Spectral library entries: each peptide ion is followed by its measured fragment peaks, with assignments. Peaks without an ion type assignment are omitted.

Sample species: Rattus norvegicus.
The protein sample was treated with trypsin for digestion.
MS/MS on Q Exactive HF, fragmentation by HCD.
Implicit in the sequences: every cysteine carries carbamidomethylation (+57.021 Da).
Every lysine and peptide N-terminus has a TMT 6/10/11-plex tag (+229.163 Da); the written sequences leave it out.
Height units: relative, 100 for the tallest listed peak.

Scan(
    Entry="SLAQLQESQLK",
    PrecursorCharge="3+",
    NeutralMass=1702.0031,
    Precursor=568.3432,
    peakList={101.071: (28, "immonium Q"), 102.056: (6, "immonium E"), 200.103: (4, "internal AQ"), 216.098: (9, "internal SQ"), 230.171: (24, "intact tag"), 240.099: (3, "internal QE-H2O"), 242.150: (14, "internal QL"), 258.110: (9, "internal QE"), 376.276: (80, "y1+"), 430.287: (15, "b2+"), 489.361: (56, "y2+"), 501.324: (37, "b3+"), 600.393: (9, "y3-NH3+"), 601.390: (10, "a4+"), 617.421: (18, "y3+"), 629.383: (100, "b4+"), 687.419: (4, "y4-NH3+"), 704.453: (27, "y4+"), 714.471: (3, "a5+"), 725.442: (4, "b5-NH3+"), 742.468: (34, "b5+"), 815.483: (7, "y5-H2O+"), 833.496: (23, "y5+"), 870.526: (14, "b6+"), 999.566: (5, "b7+")}
)
Conf.: secure, 99%

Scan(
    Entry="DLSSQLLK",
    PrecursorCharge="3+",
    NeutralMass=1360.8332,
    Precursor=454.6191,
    peakList={101.072: (10, "immonium Q"), 230.171: (24, "intact tag"), 345.197: (11, "b1+"), 376.277: (100, "y1+"), 458.282: (15, "b2+"), 489.361: (80, "y2+"), 527.303: (10, "b3-H2O+"), 545.314: (21, "b3+"), 602.445: (18, "y3+"), 614.336: (14, "b4-H2O+"), 632.347: (14, "b4+"), 742.393: (6, "b5-H2O+"), 760.405: (31, "b5+"), 873.490: (5, "b6+")}
)
Conf.: secure, 99%

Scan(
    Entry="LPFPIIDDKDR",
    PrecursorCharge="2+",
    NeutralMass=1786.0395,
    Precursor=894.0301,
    peakList={120.081: (4, "immonium F"), 175.119: (21, "y1+"), 217.133: (2, "internal PF-CO"), 230.170: (59, "intact tag"), 245.129: (2, "internal PF"), 315.260: (42, "a1+"), 343.255: (100, "b1+"), 440.309: (5, "b2+"), 559.380: (5, "a3+"), 587.376: (13, "b3+"), 600.844: (6, "y8++"), 647.406: (18, "y3+"), 714.395: (2, "y10-NH3++"), 722.904: (22, "y10++"), 723.405: (23, "y10++ 13C"), 745.403: (2, "y4-NH3+"), 762.432: (18, "y4+"), 797.515: (2, "b5+"), 806.970: (7, "b10++"), 877.459: (3, "y5+"), 885.026: (11, "parent-H2O++"), 885.521: (22, "parent-NH3++"), 990.538: (3, "y6+"), 1025.627: (7, "b7+"), 1140.655: (6, "b8+"), 1200.680: (13, "y8+"), 1347.755: (2, "y9+"), 1426.800: (4, "y10-H2O+"), 1427.777: (6, "y10-NH3+"), 1444.802: (57, "y10+")}
)
Conf.: secure, 99%

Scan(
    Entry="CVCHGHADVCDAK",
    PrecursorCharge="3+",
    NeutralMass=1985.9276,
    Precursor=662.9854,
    peakList={110.072: (100, "immonium H"), 230.171: (71, "intact tag"), 376.276: (37, "y1+"), 422.194: (21, "b5++"), 447.315: (60, "y2+"), 490.725: (69, "b6++"), 562.340: (32, "y3+"), 572.790: (21, "y8++"), 583.753: (82, "b8++"), 722.371: (64, "y4+"), 786.363: (39, "b4+"), 821.432: (48, "y5+"), 843.387: (44, "b5+"), 936.465: (62, "y6+"), 1007.488: (38, "y7+")}
)
Conf.: secure, 99%

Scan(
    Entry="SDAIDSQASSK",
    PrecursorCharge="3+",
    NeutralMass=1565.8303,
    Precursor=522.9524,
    peakList={101.072: (25, "immonium Q"), 230.171: (81, "intact tag"), 376.276: (100, "y1+"), 463.309: (37, "y2+"), 503.266: (60, "b3+"), 550.341: (73, "y3+"), 616.352: (54, "b4+"), 621.379: (43, "y4+"), 731.379: (52, "b5+")}
)
Conf.: secure, 99%

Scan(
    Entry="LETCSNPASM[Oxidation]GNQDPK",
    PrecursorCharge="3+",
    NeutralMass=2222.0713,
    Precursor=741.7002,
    peakList={133.044: (2, "immonium C(cam)"), 169.098: (3, "internal PA"), 202.084: (3, "internal SN"), 230.171: (9, "intact tag"), 235.075: (4, "internal SM[Oxidation]"), 237.170: (3, "y2++"), 238.119: (6, "internal PAS-H2O"), 256.130: (3, "internal PAS"), 343.257: (2, "b1+"), 376.276: (9, "y1+"), 473.330: (100, "y2+"), 573.347: (4, "b3+"), 588.357: (12, "y3+"), 636.810: (3, "y10-NH3++"), 645.318: (4, "y10++"), 699.393: (4, "y4-NH3+"), 716.417: (7, "y4+"), 733.379: (10, "b4+"), 802.388: (3, "b5-H2O+"), 820.411: (7, "b5+"), 830.448: (3, "y5+"), 870.443: (3, "y6-NH3+"), 887.482: (9, "y6+"), 906.452: (6, "a6+"), 916.437: (5, "b6-H2O+"), 934.452: (49, "b6+"), 1031.488: (2, "b7+"), 1034.505: (3, "y7+"), 1057.544: (5, "y8-CH4SO+"), 1102.540: (11, "b8+"), 1121.559: (4, "y8+"), 1189.572: (4, "b9+")}
)
Conf.: secure, 99%